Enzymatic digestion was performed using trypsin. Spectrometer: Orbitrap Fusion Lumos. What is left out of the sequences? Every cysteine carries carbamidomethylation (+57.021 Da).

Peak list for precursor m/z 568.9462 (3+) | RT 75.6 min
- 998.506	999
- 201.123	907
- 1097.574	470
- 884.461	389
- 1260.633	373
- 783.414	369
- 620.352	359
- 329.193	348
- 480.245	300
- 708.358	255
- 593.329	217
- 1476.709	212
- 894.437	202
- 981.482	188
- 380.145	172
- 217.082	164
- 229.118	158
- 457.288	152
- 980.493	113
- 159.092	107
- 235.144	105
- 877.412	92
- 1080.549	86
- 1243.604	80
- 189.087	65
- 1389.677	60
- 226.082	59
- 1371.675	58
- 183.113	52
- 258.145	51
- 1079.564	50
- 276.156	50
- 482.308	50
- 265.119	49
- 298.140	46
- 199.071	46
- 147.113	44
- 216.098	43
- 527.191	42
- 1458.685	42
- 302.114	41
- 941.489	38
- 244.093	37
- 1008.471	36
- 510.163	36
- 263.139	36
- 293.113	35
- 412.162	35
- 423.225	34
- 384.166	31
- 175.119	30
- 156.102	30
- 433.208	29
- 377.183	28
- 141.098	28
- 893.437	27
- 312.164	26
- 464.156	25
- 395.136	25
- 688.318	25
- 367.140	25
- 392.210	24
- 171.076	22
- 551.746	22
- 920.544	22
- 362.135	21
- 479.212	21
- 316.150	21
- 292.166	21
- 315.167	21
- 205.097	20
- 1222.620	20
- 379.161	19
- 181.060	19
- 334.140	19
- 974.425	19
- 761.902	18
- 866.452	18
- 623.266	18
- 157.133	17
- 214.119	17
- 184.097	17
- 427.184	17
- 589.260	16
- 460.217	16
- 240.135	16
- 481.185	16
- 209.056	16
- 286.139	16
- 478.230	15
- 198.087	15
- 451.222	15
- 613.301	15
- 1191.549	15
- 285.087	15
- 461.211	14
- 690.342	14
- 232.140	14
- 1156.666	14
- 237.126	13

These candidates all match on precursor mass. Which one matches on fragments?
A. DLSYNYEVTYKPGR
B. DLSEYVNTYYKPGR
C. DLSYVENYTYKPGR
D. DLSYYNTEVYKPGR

B
Number of matched b and y ions: 10 for A, 15 for B, 12 for C and 10 for D.

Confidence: 99%
Peak annotations: 998.506 [y8+], 201.123 [a2+], 1097.574 [y9+], 884.461 [y7+], 1260.633 [y10+], 783.414 [y6+], 620.352 [y5+], 329.193 [y3+], 1476.709 [y12+], 981.482 [y8-NH3+], 380.145 [SEY internal], 217.082 [SE internal], 229.118 [b2+], 457.288 [y4+], 980.493 [y8-H2O+], 235.144 [YV-CO internal], 1080.549 [y9-NH3+], 1243.604 [y10-NH3+], 189.087 [SE-CO internal], 1389.677 [y11+], 1371.675 [y11-H2O+], 1079.564 [y9-H2O+], 265.119 [TY internal], 298.140 [b3-H2O+], 199.071 [SE-H2O internal], 216.098 [NT internal], 263.139 [YV internal], 293.113 [EY internal], 175.119 [y1+], 377.183 [YVN internal], 312.164 [y3-NH3+], 392.210 [y6++], 362.135 [SEY-H2O internal], 479.212 [SEYV internal], 316.150 [b3+], 292.166 [YK internal], 315.167 [VNT internal], 379.161 [NTY internal], 866.452 [y7-H2O+], 214.119 [VN internal], 427.184 [b4-H2O+], 478.230 [YVNT internal], 198.087 [NT-H2O internal], 232.140 [y2+], 237.126 [TY-CO internal]
Probable co-eluting peptide: ENWDIGFEK (2+), giving 147.113 [y1+], 244.093 [b2+], 276.156 [y2+], 423.225 [y3+], 480.245 [y4+], 593.329 [y5+], 708.358 [y6+], 894.437 [y7+], 1008.471 [y8+]